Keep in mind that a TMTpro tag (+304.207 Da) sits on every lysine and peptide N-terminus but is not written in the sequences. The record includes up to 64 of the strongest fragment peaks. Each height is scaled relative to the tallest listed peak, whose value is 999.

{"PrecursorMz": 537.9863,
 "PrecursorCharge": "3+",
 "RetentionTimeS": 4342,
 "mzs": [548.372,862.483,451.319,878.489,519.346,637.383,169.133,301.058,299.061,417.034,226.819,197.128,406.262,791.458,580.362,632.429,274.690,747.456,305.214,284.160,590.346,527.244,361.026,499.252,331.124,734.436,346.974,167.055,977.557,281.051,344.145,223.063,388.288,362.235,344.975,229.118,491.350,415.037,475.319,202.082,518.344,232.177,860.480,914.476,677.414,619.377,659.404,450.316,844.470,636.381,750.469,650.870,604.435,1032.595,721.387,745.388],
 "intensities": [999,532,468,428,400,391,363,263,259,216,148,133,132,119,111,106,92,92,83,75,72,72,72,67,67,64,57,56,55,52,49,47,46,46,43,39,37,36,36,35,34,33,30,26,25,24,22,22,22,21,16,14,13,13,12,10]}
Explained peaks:
451.32,y1
580.36,y2
637.38,y3
750.47,y4
406.26,b1
519.35,b2
632.43,b3
747.46,b4
862.48,b5
1032.60,b7
619.38,y3-H2O
844.47,b5-H2O
491.35,a2
604.44,a3
344.15,internal IDD
305.21,tag ion
Proposed sequence: TIIDDLGEK
Estimated probability: 0.99
Modifications: only the fixed ones
Monoisotopic mass: 1610.9376 Da
Mass error: -0.3 ppm
Intensity explained: 37%
Backbone bonds with an ion: 8 of 8
Measured neutral mass: 1610.937 Da
Order not shown by the fragments: none

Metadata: The enzyme used for digestion was trypsin. Spectra were acquired on Orbitrap Fusion Lumos.